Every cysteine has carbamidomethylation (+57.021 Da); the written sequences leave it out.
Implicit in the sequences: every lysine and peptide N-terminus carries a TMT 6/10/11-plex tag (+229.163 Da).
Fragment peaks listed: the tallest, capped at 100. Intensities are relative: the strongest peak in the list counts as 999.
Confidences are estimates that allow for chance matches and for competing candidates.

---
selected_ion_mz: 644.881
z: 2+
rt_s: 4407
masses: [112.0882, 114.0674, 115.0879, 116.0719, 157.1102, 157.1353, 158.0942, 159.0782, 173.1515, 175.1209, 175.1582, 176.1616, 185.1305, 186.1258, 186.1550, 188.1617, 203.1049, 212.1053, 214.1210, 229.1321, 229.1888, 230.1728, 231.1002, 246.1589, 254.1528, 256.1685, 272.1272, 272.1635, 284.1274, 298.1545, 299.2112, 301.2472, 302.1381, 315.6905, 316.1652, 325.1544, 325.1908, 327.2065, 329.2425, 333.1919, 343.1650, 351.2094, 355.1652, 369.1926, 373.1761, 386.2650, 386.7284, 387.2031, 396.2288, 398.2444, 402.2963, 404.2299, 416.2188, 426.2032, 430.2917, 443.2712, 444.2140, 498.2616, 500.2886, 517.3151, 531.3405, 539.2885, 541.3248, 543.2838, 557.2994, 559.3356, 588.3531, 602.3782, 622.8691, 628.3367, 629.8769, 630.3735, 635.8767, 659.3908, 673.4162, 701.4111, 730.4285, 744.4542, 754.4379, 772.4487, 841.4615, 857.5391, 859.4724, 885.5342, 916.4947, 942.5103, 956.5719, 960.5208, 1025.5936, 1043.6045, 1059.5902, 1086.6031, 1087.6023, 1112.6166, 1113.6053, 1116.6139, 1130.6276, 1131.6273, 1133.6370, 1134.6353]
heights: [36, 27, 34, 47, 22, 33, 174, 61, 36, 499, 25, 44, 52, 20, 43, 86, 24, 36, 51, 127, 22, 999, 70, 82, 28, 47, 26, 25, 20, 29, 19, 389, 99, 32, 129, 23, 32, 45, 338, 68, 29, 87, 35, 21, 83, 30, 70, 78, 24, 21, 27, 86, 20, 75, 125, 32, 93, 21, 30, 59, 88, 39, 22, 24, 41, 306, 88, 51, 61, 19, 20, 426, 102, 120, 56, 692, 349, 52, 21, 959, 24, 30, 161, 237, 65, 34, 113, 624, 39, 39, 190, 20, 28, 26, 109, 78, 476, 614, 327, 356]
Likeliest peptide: VTEAAALASAR (confident)
Formula: C52[13C]4H98N15[15N]O18 | Monoisotopic mass: 1287.7350 Da | Intensity explained: 71% | Precursor neutral mass: 1287.747 Da | Stretches of unproven order: none
Labelled peaks:
175.1209: y1+
246.1589: y2+
333.1919: y3+
404.2299: y4+
517.3151: y5+
588.3531: y6+
659.3908: y7+
730.4285: y8+
859.4724: y9+
960.5208: y10+
329.2425: b1+
430.2917: b2+
559.3356: b3+
630.3735: b4+
701.4111: b5+
772.4487: b6+
885.5342: b7+
956.5719: b8+
1043.6045: b9+
157.1102: y1-H2O+
158.0942: y1-NH3+
229.1321: y2-NH3+
316.1652: y3-NH3+
387.2031: y4-NH3+
500.2886: y5-NH3+
841.4615: y9-H2O+
942.5103: y10-H2O+
541.3248: b3-H2O+
754.4379: b6-H2O+
1025.5936: b9-H2O+
301.2472: a1+
402.2963: a2+
531.3405: a3+
602.3782: a4+
673.4162: a5+
744.4542: a6+
857.5391: a7+
635.8767: prec-H2O++
157.1353: int. AL-CO
159.0782: int. AS
185.1305: int. AL
203.1049: int. TE-CO
214.1210: int. AAA
231.1002: int. TE
254.1528: int. LAS-H2O
256.1685: int. AAL
272.1272: int. EAA
272.1635: int. LAS
284.1274: int. TEA-H2O
302.1381: int. TEA
327.2065: int. AAAL
343.1650: int. EAAA
373.1761: int. TEAA
112.0882: Imm-R-NH3
230.1728: whole tag

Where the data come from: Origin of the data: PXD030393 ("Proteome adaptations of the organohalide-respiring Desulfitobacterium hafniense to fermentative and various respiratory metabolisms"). Origin (species): Desulfitobacterium hafniense DCB-2. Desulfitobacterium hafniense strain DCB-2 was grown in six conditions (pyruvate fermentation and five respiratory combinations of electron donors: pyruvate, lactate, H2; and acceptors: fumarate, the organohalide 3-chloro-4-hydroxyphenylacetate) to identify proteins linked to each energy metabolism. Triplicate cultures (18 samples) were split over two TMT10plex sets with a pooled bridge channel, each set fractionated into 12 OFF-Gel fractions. Recorded for this sample: strain: DCB-2; material: cells; extract: OFF-Gel peptide fraction; fraction: 06. Peptides were generated by digestion with trypsin. Fragment spectra were generated by HCD and measured on Orbitrap Fusion Lumos.